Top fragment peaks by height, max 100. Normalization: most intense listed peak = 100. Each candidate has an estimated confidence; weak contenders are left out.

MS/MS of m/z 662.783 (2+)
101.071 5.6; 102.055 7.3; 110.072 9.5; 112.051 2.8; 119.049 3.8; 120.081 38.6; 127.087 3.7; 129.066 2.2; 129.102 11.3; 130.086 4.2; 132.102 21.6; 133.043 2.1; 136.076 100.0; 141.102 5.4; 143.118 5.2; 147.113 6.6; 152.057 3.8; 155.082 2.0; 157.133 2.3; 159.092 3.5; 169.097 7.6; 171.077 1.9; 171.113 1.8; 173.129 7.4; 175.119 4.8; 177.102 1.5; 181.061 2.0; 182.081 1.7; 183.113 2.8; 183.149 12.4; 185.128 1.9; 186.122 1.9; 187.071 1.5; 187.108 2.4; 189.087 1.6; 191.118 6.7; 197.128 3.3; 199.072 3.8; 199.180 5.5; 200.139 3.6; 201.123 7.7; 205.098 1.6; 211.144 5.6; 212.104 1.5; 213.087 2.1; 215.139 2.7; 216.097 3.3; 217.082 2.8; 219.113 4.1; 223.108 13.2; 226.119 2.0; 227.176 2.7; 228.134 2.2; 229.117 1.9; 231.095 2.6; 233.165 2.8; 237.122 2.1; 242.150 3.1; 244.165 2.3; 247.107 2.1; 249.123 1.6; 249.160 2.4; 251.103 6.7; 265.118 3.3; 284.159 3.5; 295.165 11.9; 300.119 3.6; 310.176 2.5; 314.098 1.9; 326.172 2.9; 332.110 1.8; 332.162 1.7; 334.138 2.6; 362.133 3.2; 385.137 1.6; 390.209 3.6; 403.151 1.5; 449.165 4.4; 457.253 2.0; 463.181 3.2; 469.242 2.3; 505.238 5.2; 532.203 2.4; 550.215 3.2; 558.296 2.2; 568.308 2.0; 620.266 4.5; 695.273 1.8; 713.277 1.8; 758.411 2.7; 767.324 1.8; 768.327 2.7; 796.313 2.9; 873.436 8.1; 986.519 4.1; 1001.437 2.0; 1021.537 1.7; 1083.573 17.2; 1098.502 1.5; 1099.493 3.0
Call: FADDTYTESYI
Estimated confidence: highly likely
Calculated monoisotopic mass: 1323.5507 Da
Share of listed intensity explained: 41%
Bond coverage: 7 of 10
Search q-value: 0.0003
Precursor neutral mass: 1323.551 Da
Peptide ends: one end was not made by the enzyme
Stretches of unproven order: F1-A2, T7-S9
Fragment matches:
102.055,immonium E
120.081,immonium F
132.102,y1
136.076,immonium Y
191.118,a2
219.113,b2
295.165,y2
314.098,int DDT-H2O
332.110,int DDT
334.138,b3
449.165,b4
532.203,b5-H2O
550.215,b5
695.273,b6-H2O
713.277,b6
796.313,b7-H2O

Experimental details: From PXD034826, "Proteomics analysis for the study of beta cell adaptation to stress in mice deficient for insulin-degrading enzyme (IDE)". Species: Mus musculus. Experimental condition: strain: NOD; material: pancreatic islets. Digest: trypsin. Which instrument? timsTOF. The peak lists were processed by MaxQuant, which moves fragments of known charge to their 1+ m/z.